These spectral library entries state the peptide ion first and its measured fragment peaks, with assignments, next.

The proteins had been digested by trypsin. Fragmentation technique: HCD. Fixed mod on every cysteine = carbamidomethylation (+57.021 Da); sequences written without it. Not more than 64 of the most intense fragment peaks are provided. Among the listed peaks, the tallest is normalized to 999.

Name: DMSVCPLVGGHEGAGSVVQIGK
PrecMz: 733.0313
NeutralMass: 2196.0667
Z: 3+
mz_values: [159.113,169.098,171.077,173.129,183.113,183.150,185.093,185.165,201.124,204.135,211.145,213.160,219.080,228.135,238.119,244.166,247.075,254.151,256.130,316.097,317.219,334.107,341.219,347.140,351.206,353.219,371.164,412.258,413.213,414.197,415.165,428.249,442.195,445.278,470.246,527.256,544.349,648.337,683.347,697.875,698.377,782.419,787.468,802.942,851.402,857.417,874.447,881.494,882.958,915.530,976.009,979.452,982.562,1044.557,1182.669,1183.678,1237.679,1238.671,1272.645,1288.663,1295.678,1343.668,1458.713,1459.730]
intensity_values: [167,356,708,175,155,248,170,936,142,394,261,743,973,310,236,228,557,180,151,999,375,386,904,151,146,186,534,179,160,140,292,153,397,208,161,286,128,209,524,171,183,455,132,697,142,512,155,213,432,217,142,126,241,321,233,261,223,237,938,128,363,163,128,129]
annotation: ["y3(2+)",null,null,null,null,null,null,null,null,"y2",null,null,"a2",null,null,null,"b2",null,null,"b3-H2O","y3","b3","int. VQI","int. SVC",null,null,null,null,null,null,"b4-H2O","y4-NH3",null,"y4","int. VCPL",null,"y5","y14(2+)",null,"y15(2+)","y15(2+) iso1",null,"y8","y17(2+)",null,null,"y18-NH3(2+)",null,"y18(2+)","y10","y20(2+)",null,null,null,null,null,null,null,null,null,"y14",null,null,null]
Confidence: 0.99